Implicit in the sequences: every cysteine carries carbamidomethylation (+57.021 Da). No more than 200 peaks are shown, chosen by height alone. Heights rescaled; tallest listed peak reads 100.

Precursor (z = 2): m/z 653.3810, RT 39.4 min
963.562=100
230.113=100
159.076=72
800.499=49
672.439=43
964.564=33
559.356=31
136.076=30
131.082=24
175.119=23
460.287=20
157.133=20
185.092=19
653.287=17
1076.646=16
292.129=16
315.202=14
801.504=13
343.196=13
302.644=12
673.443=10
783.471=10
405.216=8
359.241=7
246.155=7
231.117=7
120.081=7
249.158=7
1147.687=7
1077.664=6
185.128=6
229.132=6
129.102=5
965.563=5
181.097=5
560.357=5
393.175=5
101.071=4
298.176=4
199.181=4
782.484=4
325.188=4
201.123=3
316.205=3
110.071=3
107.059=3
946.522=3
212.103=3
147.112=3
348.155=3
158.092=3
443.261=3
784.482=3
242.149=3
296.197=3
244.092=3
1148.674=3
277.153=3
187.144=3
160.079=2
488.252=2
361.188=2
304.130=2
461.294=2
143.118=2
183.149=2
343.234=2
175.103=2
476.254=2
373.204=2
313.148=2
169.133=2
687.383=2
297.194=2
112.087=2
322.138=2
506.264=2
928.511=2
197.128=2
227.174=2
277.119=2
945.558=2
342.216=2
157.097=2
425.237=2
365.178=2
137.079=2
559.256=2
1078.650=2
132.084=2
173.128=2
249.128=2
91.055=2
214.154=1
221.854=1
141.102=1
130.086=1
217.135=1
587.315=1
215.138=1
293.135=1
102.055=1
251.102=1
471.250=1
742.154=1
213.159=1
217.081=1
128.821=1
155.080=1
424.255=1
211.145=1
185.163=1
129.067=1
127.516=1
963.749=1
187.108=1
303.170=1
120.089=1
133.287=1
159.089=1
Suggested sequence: SAAIYQLVTLAR
Confidence: 99%
Also possible: n/a
Mods: none; Error: +1.7 ppm; Backbone bonds with an ion: 10 of 11; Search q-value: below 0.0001; Protein's organism: Echinococcus multilocularis; Observed mass: 1304.747 Da; Order taken from the database: S1-A2
Fragment ions:
imm(Q): 101.071
imm(R-NH3): 112.087
a2: 131.082
a2 iso1: 132.084
imm(Y): 136.076
imm(Y) iso1: 137.079
internal AI-CO: 157.133
y1-NH3: 158.092
b2: 159.076
b2 iso1: 160.079
internal VT-CO: 173.128
y1: 175.119
internal AI: 185.128
internal LV-CO: 185.163
internal TL-CO: 187.144
internal TL-H2O: 197.128
internal VT: 201.123
b3-H2O: 212.103
internal LV: 213.159
internal QL-CO: 214.154
internal TL: 215.138
y2-NH3: 229.132
b3: 230.113
b3 iso1: 231.117
internal QL: 242.149
y2: 246.155
internal IY-CO: 249.158
internal IY: 277.153
internal YQ: 292.129
internal YQ iso1: 293.135
a4: 315.202
a4 iso1: 316.205
b4-H2O: 325.188
y3-NH3: 342.216
b4: 343.196
y3: 359.241
internal IYQ: 405.216
y4-NH3: 443.261
y4: 460.287
y4 iso1: 461.294
internal AIYQ: 476.254
b5-H2O: 488.252
b5: 506.264
y5: 559.356
y5 iso1: 560.357
y6: 672.439
y6 iso1: 673.443
y7-H2O: 782.484
y7-NH3: 783.471
y7: 800.499
y7 iso1: 801.504
y8-H2O: 945.558
y8: 963.562
y8 iso1: 964.564
y8 iso2: 965.563
y9: 1076.646
y10: 1147.687

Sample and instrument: Source organism: Echinococcus multilocularis. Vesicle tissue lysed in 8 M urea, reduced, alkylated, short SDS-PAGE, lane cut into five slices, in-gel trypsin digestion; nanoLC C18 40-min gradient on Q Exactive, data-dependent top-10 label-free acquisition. Sample details: material: metacestode vesicle tissue; method: nanoLC C18, Q Exactive, data-dependent label-free. The peptides come from proteins digested with trypsin. Fragmentation was done with HCD.